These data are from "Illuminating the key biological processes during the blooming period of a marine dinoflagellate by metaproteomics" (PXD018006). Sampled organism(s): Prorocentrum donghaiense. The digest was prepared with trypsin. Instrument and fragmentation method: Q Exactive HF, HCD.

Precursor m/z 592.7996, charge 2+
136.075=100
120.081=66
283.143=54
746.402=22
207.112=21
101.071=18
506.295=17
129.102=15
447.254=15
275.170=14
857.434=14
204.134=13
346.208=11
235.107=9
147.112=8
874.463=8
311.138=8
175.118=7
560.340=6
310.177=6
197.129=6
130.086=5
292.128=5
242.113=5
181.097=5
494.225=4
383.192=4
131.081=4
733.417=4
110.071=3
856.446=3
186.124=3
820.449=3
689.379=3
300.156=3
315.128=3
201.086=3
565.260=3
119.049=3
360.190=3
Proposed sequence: FYQGEITAAGK [0.99]
Explained intensity: 79% | Bond coverage: 9 of 10 | Observed mass: 1183.585 Da | Stretches of unproven order: F1-Y2
Peak annotations: 101.071 immonium Q | 120.081 immonium F | 129.102 y1-H2O | 130.086 y1-NH3 | 136.075 immonium Y | 147.112 y1 | 186.124 y2-H2O | 204.134 y2 | 275.170 y3 | 283.143 a2 | 292.128 int. YQ | 300.156 int. GEI | 311.138 b2 | 315.128 int. QGE | 346.208 y4 | 447.254 y5 | 560.340 y6 | 689.379 y7 | 746.402 y8 | 856.446 y9-H2O | 857.434 y9-NH3 | 874.463 y9